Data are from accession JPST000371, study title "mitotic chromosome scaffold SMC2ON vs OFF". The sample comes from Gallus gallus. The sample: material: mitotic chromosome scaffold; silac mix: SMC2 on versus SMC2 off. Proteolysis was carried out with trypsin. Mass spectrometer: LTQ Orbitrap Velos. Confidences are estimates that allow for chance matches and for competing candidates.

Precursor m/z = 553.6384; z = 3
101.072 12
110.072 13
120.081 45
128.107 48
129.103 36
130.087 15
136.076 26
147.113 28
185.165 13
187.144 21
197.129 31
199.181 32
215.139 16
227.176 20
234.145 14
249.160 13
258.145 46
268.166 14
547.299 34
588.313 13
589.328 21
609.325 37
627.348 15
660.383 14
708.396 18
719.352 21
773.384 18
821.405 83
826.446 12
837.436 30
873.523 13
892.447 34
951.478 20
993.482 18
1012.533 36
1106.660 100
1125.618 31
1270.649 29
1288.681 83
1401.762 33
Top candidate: SGLIYLTNHIGPHAR(+10)
Confidence: 85%
Error: +0.3 ppm
Matched intensity: 29%
Bond coverage: 6 of 14
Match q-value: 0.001
From protein: DNA-binding protein Ikaros (IKZF1, O42410)
Protein positions: 408-422
Organism: Gallus gallus
Neutral mass: 1657.893 Da
Ions assigned: 110.072 (imm H), 136.076 (imm Y), 258.145 (b3), 268.166 (internal IGP), 547.299 (y5), 660.383 (y6), 1012.533 (y9), 1125.618 (y10), 1288.681 (y11), 1401.762 (y12)